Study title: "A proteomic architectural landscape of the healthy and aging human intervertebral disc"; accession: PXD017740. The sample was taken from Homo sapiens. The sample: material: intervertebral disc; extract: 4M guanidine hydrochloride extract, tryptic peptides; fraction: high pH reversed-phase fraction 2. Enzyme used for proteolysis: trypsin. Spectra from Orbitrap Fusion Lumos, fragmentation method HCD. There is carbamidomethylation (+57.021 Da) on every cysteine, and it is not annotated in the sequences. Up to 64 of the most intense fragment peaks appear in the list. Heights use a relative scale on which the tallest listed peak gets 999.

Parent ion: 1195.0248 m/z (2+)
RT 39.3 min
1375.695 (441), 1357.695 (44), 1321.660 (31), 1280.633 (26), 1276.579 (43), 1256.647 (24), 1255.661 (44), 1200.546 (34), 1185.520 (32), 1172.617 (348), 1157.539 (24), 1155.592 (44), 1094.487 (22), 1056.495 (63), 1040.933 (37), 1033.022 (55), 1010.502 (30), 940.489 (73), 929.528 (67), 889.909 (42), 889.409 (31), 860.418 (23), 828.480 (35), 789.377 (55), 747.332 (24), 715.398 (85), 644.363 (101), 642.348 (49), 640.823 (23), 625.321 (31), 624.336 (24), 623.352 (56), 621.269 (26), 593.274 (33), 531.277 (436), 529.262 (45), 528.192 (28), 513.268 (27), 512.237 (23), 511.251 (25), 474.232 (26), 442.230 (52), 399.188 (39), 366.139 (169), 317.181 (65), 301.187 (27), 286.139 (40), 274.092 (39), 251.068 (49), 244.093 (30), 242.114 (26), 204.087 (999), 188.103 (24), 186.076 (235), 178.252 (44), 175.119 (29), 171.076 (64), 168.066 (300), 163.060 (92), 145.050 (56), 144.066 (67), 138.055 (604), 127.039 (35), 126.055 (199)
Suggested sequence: NETLALPAESK with an N-glycan of about 1216 Da, composition not settled [fairly confident]
Ion assignments: {"138.06": "ox HexNAc fragment", "144.07": "ox HexNAc fragment", "168.07": "ox HexNAc-2H2O", "186.08": "ox HexNAc-H2O", "204.09": "ox HexNAc", "244.09": "b2", "366.14": "ox HexHexNAc", "511.25": "b5-18", "512.24": "b5-17", "513.27": "y5-18", "528.19": "ox Hex2HexNAc", "529.26": "b5", "531.28": "y5", "624.34": "b6-18", "625.32": "b6-17", "642.35": "b6", "644.36": "y6", "715.40": "y7", "828.48": "y8", "929.53": "y9", "1172.62": "Y0", "1375.70": "Y1"}